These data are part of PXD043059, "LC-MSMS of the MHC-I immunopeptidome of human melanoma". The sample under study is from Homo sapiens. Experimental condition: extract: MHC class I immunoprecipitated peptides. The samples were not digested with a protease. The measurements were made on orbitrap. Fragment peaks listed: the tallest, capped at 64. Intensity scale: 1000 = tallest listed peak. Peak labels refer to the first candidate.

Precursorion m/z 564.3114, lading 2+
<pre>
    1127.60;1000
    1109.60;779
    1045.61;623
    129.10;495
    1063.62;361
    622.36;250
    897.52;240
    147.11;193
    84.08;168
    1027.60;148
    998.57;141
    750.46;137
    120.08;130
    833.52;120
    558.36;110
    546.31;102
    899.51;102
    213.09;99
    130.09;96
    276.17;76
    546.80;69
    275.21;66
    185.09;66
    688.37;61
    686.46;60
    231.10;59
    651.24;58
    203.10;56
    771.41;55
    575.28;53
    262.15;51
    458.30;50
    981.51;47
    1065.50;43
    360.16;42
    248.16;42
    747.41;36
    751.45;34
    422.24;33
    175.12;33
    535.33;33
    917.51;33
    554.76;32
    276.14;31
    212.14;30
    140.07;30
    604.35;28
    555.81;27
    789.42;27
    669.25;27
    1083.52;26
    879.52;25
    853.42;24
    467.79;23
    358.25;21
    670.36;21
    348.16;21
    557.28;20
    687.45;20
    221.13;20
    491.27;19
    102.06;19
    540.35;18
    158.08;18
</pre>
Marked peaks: y1 at 147.11, y2 at 275.21, y3 at 422.24, y4 at 535.33, y5 at 622.36, y6 at 750.46, y7 at 897.52, y8 at 998.57, b2 at 231.10, b7 at 853.42, b8 at 981.51, y1-H2O at 129.10, y1-NH3 at 130.09, y3-CH4SO at 358.25, y5-CH4SO at 558.36, y5-H2O at 604.35, y6-CH4SO at 686.46, y7-CH4SO at 833.52, y7-H2O at 879.52, b2-H2O at 213.09, b3-H2O at 360.16, b5-H2O at 575.28, b6-H2O at 688.37, b7-CH4SO at 789.42, b8-CH4SO at 917.51, a1 at 102.06, a2 at 203.10, internal-SIM[Oxidation] at 348.16, imm. K-NH3 at 84.08, imm. F at 120.08
Top candidate: ETFKSIM[Oxidation]KK, 99%
Calculated monoisotopic mass: 1126.6056 Da; Precursor error: +2.3 ppm; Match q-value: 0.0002; From protein: Transcription factor p65 (RELA, Q04206); Species: Homo sapiens; Precursor neutral mass: 1126.608 Da